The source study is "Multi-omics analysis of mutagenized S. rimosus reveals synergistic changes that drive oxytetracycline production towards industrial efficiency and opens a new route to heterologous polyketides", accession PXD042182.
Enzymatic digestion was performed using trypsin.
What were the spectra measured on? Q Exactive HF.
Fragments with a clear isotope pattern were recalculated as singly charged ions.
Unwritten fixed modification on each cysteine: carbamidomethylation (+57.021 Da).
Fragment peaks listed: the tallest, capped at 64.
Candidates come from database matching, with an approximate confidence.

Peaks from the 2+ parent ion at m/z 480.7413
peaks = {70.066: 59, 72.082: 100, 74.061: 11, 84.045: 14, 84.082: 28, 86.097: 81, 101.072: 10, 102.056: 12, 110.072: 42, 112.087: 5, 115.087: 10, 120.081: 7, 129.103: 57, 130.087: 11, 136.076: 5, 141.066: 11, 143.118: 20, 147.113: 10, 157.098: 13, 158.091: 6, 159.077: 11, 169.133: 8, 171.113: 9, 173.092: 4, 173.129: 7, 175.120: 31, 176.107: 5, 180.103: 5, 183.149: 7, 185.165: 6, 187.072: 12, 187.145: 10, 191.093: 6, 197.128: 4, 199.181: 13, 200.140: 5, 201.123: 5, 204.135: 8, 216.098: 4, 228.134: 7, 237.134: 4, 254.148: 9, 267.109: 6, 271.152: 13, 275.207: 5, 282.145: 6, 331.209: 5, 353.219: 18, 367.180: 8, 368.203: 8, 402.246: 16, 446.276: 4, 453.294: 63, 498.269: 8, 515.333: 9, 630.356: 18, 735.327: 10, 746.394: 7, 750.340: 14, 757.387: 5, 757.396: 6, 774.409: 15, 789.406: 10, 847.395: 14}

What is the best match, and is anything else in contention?
ADGSDIAGVR, 0.99

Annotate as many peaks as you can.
[(72.08, "imm V"), (86.10, "imm L/I"), (112.09, "imm R-NH3"), (158.09, "y1-NH3"), (159.08, "a2"), (175.12, "y1"), (187.07, "b2"), (216.10, "a3"), (228.13, "AGV internal"), (331.21, "y3"), (402.25, "y4"), (515.33, "y5"), (630.36, "y6"), (757.39, "y8-NH3"), (774.41, "y8")]